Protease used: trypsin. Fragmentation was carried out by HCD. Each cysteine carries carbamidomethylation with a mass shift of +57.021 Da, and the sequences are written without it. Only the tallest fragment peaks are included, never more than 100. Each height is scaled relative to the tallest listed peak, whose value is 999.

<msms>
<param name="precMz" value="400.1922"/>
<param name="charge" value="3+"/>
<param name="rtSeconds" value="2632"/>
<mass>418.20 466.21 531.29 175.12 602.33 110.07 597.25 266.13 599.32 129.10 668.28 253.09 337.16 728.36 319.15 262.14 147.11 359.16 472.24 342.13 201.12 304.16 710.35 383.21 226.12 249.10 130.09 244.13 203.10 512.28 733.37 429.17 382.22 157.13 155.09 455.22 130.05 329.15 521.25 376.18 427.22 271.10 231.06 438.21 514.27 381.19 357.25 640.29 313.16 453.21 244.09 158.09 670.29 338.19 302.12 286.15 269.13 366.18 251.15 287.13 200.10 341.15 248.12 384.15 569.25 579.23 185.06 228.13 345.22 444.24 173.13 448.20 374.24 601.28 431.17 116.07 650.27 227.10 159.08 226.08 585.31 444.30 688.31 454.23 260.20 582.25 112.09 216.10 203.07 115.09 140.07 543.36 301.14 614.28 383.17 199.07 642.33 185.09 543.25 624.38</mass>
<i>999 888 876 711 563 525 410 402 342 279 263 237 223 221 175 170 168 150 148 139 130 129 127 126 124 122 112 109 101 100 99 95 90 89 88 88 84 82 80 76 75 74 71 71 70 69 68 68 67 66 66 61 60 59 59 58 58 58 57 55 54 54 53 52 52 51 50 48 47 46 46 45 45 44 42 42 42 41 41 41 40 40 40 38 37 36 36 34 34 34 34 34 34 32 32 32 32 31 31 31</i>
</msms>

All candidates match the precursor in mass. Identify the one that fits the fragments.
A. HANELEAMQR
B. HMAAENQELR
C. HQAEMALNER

Choice C (HQAEMALNER). How many b and y ions match? 1 for A, 1 for B and 11 for C.

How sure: secure
Labelled peaks:
110.07  immonium H
112.09  immonium R-NH3
158.09  y1-NH3
175.12  y1
200.10  int(QA)
216.10  int(NE-CO)
226.08  int(NE-H2O)
228.13  int(LN)
244.09  int(NE)
248.12  b2-H2O
249.10  b2-NH3
266.13  b2
286.15  y2-H2O
287.13  y2-NH3
304.16  y2
319.15  b3-H2O
329.15  int(QAE)
337.16  b3
418.20  y3
438.21  a4
448.20  b4-H2O
466.21  b4
514.27  y4-NH3
531.29  y4
569.25  a5
579.23  b5-H2O
597.25  b5
602.33  y5
640.29  a6
650.27  b6-H2O
668.28  b6
733.37  y6